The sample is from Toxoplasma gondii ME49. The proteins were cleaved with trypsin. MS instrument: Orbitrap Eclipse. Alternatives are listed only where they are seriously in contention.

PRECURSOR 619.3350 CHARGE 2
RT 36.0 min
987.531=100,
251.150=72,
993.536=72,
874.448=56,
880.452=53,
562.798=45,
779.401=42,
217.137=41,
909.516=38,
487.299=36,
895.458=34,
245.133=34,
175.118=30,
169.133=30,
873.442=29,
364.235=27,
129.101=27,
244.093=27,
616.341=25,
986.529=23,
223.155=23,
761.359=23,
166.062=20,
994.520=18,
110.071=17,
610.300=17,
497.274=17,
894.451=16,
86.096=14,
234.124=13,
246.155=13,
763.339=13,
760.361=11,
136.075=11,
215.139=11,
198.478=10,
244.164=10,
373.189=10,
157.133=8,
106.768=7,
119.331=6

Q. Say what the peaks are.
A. 993.536 = y8, 880.452 = y7, 562.798 = y9²⁺, 779.401 = y6, 217.137 = a2, 487.299 = y4, 245.133 = b2, 175.118 = y1, 616.341 = y5, 497.274 = y8²⁺, 86.096 = Imm-L/I, 136.075 = Imm-Y

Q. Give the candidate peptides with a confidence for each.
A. LMLTYEPSKR - 99%
Another precursor seems to contribute: IHLLNAAEEAR (2+), giving 246.155 = y2, 251.150 = b2, 364.235 = b3, 760.361 = y7, 873.442 = y8, 986.529 = y9